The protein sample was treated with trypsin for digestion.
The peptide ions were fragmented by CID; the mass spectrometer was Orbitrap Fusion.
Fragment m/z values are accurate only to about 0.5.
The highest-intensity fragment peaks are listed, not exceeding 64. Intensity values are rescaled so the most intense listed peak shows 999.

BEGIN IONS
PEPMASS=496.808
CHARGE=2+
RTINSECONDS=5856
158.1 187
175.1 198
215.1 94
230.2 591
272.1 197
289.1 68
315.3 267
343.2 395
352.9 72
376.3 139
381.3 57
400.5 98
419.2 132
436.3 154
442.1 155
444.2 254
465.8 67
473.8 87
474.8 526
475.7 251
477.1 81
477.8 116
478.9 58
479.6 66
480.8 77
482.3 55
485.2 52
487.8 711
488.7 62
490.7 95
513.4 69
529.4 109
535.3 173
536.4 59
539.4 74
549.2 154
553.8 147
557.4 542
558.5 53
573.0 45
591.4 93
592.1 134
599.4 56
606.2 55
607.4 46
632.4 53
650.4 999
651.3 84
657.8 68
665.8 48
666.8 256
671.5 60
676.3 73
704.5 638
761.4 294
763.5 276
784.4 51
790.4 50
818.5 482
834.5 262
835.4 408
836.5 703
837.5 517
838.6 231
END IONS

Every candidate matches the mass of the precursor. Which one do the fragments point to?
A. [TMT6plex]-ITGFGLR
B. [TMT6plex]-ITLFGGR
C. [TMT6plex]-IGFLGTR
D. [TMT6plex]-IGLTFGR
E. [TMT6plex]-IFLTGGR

B, namely [TMT6plex]-ITLFGGR. The matched b and y ions number 6 for A, 11 for B, 5 for C, 7 for D and 8 for E.

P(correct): 0.99
What each peak is:
m/z 175.1: y1 +R
m/z 289.1: y3 +GG
m/z 436.3: y4 +F
m/z 549.2: y5 +L
m/z 650.4: y6 +T
m/z 343.2: b1 +[TMT6plex]-I
m/z 444.2: b2 +T
m/z 557.4: b3 +L
m/z 704.5: b4 +F
m/z 761.4: b5 +G
m/z 818.5: b6 +G
m/z 158.1: y1-NH3
m/z 215.1: y2-NH3
m/z 272.1: y3-NH3
m/z 419.2: y4-NH3
m/z 632.4: y6-H2O
m/z 539.4: b3-H2O
m/z 315.3: a1
m/z 529.4: a3
m/z 487.8: prec-H2O^2
m/z 558.5: b3 M+1
m/z 651.3: y6 M+1